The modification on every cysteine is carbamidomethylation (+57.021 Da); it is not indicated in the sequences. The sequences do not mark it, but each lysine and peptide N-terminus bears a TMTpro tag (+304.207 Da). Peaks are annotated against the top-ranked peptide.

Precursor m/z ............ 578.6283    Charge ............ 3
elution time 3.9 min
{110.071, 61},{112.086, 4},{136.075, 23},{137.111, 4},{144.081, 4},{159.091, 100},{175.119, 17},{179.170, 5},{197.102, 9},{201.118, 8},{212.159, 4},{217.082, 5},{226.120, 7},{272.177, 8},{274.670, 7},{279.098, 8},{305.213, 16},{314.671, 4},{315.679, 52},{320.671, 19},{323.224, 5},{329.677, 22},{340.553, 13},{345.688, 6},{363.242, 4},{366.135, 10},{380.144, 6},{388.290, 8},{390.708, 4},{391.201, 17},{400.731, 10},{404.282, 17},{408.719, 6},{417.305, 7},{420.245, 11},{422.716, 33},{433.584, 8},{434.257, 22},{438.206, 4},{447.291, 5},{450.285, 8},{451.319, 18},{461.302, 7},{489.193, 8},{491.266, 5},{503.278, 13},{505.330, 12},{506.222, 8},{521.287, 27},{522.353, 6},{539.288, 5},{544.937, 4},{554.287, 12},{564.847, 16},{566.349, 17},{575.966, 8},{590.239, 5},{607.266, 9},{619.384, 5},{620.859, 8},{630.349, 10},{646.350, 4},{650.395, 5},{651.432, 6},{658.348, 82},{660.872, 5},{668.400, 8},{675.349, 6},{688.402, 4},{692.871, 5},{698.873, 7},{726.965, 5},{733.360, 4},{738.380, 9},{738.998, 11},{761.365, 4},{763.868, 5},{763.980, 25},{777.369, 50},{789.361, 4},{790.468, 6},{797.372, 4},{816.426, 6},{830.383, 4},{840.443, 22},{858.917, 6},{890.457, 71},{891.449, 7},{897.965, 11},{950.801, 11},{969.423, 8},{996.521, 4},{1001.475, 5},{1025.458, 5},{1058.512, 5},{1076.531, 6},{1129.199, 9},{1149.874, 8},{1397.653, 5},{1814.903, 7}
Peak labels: 175.12 y1, 506.22 y4, 607.27 y5, 777.37 y7, 890.46 y8, 1076.53 y9, 434.26 b1, 521.29 b2, 658.35 b3, 329.68 b3²⁺, 422.72 b4²⁺, 489.19 y4-NH3, 590.24 y5-NH3, 503.28 b2-H2O, 320.67 b3-H2O²⁺, 996.52 b6-H2O, 630.35 a3, 217.08 internal TD, 110.07 imm(H), 112.09 imm(R-NH3), 159.09 imm(W), 305.21 cleaved tag
Peptide candidates: {"ESHWIGLTDSER": "very high"}
Molecular formula: C69[13C]7H117N19[15N]2O25
Calculated monoisotopic mass: 1732.8705 Da
Cleavages seen: 8 of 11
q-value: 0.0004
From protein: Collectin-12 (COLEC12, Q5KU26)
Residues: 662-673
Protein's organism: Homo sapiens
Precursor neutral mass: 1732.863 Da
Stretches of unproven order: G6-L7, D9-E11

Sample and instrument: The specimen is from Homo sapiens. Protease used: trypsin. MS2 spectra: HCD, acquired on Orbitrap Astral.